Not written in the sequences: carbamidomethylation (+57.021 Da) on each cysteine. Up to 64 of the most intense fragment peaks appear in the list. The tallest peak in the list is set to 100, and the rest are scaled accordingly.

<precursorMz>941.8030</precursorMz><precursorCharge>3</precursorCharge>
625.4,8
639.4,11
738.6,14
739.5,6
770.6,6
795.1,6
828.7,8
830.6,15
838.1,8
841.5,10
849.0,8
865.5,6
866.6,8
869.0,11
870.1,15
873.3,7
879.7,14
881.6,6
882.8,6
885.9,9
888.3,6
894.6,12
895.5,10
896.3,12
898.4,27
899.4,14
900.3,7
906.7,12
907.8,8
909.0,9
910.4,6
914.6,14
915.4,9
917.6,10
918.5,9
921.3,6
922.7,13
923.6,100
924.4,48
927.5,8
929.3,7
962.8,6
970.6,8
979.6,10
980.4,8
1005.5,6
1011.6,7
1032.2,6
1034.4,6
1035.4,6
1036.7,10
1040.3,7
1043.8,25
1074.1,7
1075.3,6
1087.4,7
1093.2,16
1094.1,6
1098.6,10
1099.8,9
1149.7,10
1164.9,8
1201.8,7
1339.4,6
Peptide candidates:
  ALVELLVQGLQAQDSCSICLDDFTK | 99%
Mods: only the fixed ones
Error: +1.5 ppm
Intensity explained: 53%
Backbone bonds with an ion: 12 of 24
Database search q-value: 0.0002
From protein: Uncharacterized protein (CHLRE_14g614400v5, A0A2K3CXG7)
Fragment ions: b9 = 923.6; b9 isotope = 924.4; y7 = 898.4; b19^2 or y18^2 = 1043.8; y19^2 = 1093.2; y14^2 = 830.6; b7 or y6 = 738.6; y7 isotope = 899.4; y15^2 = 894.6; b9-NH3 = 906.7; b6 = 639.4; y17^2 = 979.6; b10 = 1036.7; y9 = 1098.6; y20^2 = 1149.7; y5 = 625.4; b9-NH3 isotope = 907.8; b11 = 1164.9; b8 = 866.6; y8 = 1011.6; b24^2 = 1339.4; y13^2 = 795.1

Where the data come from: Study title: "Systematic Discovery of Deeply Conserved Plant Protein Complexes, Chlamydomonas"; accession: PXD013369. Organism: Chlamydomonas reinhardtii. Sample details: run type: fraction series; strain: UTEX 2337 (cell wall-less); material: whole cells; extract: nuclear extract (CelLytic PN kit); method: size exclusion fractionation (BioSep-SEC-s4000), Orbitrap Fusion; fraction: 27. The peptides come from proteins digested with trypsin. Fragment masses are of low resolution, good to about 0.5 m/z.